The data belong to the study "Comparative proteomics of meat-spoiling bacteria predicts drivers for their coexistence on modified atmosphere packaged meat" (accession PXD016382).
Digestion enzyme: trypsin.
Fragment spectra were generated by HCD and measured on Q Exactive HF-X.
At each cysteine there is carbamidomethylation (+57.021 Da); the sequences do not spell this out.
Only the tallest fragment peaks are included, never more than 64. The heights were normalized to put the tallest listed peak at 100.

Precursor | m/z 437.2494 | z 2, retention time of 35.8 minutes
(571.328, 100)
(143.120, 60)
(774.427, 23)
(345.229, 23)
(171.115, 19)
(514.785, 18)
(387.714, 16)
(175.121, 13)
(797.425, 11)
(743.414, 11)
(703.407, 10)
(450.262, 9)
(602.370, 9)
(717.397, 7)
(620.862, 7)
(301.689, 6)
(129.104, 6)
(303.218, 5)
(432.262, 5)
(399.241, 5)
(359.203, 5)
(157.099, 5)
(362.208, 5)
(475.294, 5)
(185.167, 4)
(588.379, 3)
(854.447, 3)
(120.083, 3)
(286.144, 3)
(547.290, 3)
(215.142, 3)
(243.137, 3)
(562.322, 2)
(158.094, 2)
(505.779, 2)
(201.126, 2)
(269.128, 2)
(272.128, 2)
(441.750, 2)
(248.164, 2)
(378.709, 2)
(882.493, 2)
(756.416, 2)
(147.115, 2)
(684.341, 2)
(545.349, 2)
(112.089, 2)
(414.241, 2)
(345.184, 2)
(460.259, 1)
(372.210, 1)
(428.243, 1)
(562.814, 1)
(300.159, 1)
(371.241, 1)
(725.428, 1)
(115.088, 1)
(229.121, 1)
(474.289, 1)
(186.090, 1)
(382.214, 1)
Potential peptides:
1) VGDGIEKR (prob. 99%)
Calculated mass: 872.4716 Da | Backbone bonds with an ion: 7 of 7 | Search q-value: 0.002 | From protein: Elongation factor Ts (tsf, A0AAW9JZS4) | Position in protein: 272-279 | Order taken from the database: none
Interpreted peaks:
112.089,immonium R-NH3
129.104,a2+
157.099,b2+
158.094,y1-NH3+
175.121,y1+
272.128,b3+
301.689,y5++
303.218,y2+
359.203,y6++
378.709,y7-H2O++
387.714,y7++
428.243,precursor-H2O++
432.262,y3+
545.349,y4+
602.370,y5+
717.397,y6+
756.416,y7-H2O+
774.427,y7+